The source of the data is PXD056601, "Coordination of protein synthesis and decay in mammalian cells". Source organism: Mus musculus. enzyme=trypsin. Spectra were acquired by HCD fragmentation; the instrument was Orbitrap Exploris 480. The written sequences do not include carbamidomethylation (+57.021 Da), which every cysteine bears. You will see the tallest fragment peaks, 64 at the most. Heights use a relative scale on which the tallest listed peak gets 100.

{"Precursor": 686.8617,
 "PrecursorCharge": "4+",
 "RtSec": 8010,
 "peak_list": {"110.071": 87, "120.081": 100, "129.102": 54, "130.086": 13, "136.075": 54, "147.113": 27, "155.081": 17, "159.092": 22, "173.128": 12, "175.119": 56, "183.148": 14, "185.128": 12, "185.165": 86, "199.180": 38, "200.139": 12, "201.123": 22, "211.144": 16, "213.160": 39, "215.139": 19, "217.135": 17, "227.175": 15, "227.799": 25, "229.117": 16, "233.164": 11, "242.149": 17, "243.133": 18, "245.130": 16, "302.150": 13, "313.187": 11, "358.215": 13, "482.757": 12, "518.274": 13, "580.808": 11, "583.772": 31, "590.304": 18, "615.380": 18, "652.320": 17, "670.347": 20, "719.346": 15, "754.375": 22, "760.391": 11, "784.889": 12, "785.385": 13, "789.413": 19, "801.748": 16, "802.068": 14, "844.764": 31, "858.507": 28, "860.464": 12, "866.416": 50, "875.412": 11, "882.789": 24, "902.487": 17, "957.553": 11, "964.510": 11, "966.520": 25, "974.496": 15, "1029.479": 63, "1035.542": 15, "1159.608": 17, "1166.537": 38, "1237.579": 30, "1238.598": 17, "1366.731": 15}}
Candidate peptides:
1. VLEIRPEEPIAFLAHYFENMGLR, 0.99
Share of listed intensity explained: 55%
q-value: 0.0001
From protein: Tubulin polyglutamylase complex subunit 1 (Tpgs1, Q99MS8)
Location: 67-89
Taxon: Mus musculus
Neutral mass: 2743.418 Da
Peak assignments: 110.07 (immonium H) | 120.08 (immonium F) | 136.08 (immonium Y) | 175.12 (y1) | 183.15 (internal-PI-CO) | 185.13 (internal-IA) | 185.17 (a2) | 211.14 (internal-PI) | 213.16 (b2) | 215.14 (internal-LE-CO) | 243.13 (internal-LE) | 302.15 (internal-MGL) | 583.77 (y9^2) | 590.30 (y5) | 719.35 (y6) | 784.89 (y13^2) | 785.39 (y13^2 isotope) | 801.75 (y20^3) | 844.76 (y21^3) | 866.42 (y7) | 966.52 (b8) | 1029.48 (y8) | 1166.54 (y9) | 1237.58 (y10)